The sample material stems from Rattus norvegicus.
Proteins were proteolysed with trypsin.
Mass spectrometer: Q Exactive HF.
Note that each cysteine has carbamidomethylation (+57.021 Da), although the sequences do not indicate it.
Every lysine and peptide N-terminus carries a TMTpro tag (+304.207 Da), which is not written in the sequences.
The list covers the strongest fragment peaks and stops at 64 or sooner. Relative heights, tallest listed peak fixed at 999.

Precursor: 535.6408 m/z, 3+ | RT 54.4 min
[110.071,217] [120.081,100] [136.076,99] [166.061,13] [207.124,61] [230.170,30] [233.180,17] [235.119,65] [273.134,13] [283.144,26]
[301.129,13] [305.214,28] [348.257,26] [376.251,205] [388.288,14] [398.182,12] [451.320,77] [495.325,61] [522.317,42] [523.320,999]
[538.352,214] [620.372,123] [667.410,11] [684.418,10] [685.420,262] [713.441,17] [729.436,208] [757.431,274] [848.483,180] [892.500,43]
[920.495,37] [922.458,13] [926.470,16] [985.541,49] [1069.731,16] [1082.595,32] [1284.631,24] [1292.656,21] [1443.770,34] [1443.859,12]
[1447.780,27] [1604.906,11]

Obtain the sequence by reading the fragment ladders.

The precursor has m/z 535.6408 and charge 3+, which gives a neutral mass of 1603.901 Da.

From the C-terminus, the y series, with water plus one proton (19.018) as its origin:
y1 451.320: +432.302 = K(+304.21)
y2 538.352: +87.032 = S
y3 685.420: +147.068 = F
y4 848.483: +163.063 = Y
y5 985.541: +137.058 = H
y6 1082.595: +97.054 = P
Step from the final y ion to the whole peptide (MH+): 522.31 = perhaps A + F, after taking off the terminal +304.21 (order unknown)

b ladder, starting at 1.007 for a proton, read from the N-terminus:
b1 376.251: +375.244 = A with the terminal +304.21
b2 523.320: +147.069 = F
b3 620.372: +97.052 = P
b4 757.431: +137.059 = H
b5 920.495: +163.064 = Y
Final b -> MH+ less water: 666.40 = an unresolved gap

The spectrum matches AFPHYFSK, whose calculated mass is 1603.901 Da.

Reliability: confident
Annotation: 451.320 y1; 538.352 y2; 685.420 y3; 848.483 y4; 985.541 y5; 1082.595 y6; 376.251 b1; 523.320 b2; 620.372 b3; 757.431 b4; 920.495 b5; 667.410 y3-H2O; 348.257 a1; 495.325 a2; 729.436 a4; 892.500 a5; 1604.906 precursor; 207.124 internal-PH-CO; 235.119 internal-PH; 273.134 internal-HY-CO; 301.129 internal-HY; 398.182 internal-PHY; 110.071 immonium H; 120.081 immonium F; 136.076 immonium Y; 305.214 tag ion